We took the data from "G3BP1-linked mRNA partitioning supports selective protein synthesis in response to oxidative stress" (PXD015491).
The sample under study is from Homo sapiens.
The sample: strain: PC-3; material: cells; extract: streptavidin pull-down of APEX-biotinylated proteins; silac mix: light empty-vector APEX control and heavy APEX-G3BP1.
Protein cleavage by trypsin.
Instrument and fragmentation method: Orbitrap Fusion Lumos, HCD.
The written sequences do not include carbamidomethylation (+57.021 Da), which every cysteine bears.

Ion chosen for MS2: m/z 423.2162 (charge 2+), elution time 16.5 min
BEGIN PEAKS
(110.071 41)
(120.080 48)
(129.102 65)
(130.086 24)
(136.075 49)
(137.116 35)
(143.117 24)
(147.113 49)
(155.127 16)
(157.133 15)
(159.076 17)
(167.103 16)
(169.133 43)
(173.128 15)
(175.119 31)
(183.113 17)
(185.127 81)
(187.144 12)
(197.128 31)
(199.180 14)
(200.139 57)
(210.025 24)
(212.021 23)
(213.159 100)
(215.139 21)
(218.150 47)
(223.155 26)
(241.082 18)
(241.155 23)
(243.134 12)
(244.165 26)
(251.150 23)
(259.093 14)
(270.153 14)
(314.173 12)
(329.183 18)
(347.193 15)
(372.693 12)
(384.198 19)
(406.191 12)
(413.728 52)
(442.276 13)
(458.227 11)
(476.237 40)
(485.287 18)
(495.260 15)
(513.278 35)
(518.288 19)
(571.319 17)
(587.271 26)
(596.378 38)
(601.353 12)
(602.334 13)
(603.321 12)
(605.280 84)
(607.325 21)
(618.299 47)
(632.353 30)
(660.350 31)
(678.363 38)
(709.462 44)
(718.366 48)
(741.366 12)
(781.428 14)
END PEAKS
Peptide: NISFNDK(+8.01), 70%
Fragment assignments: 155.13 is y1 +K(+8.01), 270.15 is y2 +D, 384.20 is y3 +N, 618.30 is y5 +SF, 137.12 is y1-H2O, 200.14 is a2, 120.08 is Imm-F